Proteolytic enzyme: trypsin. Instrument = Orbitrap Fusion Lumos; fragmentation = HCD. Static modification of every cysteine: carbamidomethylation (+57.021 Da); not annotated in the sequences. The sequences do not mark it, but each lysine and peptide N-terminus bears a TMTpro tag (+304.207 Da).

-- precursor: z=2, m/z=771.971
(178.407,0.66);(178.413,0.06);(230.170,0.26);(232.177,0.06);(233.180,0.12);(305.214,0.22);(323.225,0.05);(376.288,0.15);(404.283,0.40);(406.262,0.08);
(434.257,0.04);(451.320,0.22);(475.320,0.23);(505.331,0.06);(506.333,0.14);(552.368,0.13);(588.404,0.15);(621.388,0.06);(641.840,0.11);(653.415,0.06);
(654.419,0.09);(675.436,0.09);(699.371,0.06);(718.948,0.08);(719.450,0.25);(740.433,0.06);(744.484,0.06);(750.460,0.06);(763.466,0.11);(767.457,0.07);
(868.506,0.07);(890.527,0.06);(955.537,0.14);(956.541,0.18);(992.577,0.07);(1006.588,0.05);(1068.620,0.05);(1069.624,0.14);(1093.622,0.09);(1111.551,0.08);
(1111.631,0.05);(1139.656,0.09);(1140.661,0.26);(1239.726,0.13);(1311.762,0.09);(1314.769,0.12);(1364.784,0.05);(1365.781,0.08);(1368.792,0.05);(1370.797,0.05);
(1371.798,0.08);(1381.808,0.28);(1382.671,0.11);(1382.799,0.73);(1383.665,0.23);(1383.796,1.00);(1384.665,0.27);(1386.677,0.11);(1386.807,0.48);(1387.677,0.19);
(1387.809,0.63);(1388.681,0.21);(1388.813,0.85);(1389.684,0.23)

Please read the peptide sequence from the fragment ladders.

The precursor has m/z 771.971 and charge 2+, which gives a neutral mass of 1541.927 Da.

Starting from water plus a proton (19.018), the y series reads from the C-terminus:
y1 451.320: +432.302 = K(+304.21)
y2 552.368: +101.048 = T
y3 653.415: +101.047 = T
y4 767.457: +114.042 = N
y5 868.506: +101.049 = T
y6 955.537: +87.031 = S
y7 1068.620: +113.083 = L/I
y8 1139.656: +71.036 = A
Difference between MH+ and the last y ion: 403.28 = V with the terminal +304.21

b series, N-terminal residue first, counted from a proton (1.007):
b1 404.283: +403.276 = V with the terminal +304.21
b2 475.320: +71.037 = A
b3 588.404: +113.084 = L/I
b4 675.436: +87.032 = S
b6 890.527: +215.091 = a gap, perhaps N + T, or Q + S
Beyond the last b ion, up to the whole peptide (MH+, less water): 634.40 = a stretch of undetermined residues

The matched peptide is VALSTNTTK, calculated mass 1541.927 Da. Caveat: nothing in these steps tells L from I.

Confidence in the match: 99%
Ions assigned:
- 305.214: cleaved tag
- 376.288: a1
- 404.283: b1
- 451.320: y1
- 475.320: b2
- 552.368: y2
- 588.404: b3
- 653.415: y3
- 675.436: b4
- 767.457: y4
- 868.506: y5
- 890.527: b6
- 955.537: y6
- 1068.620: y7
- 1139.656: y8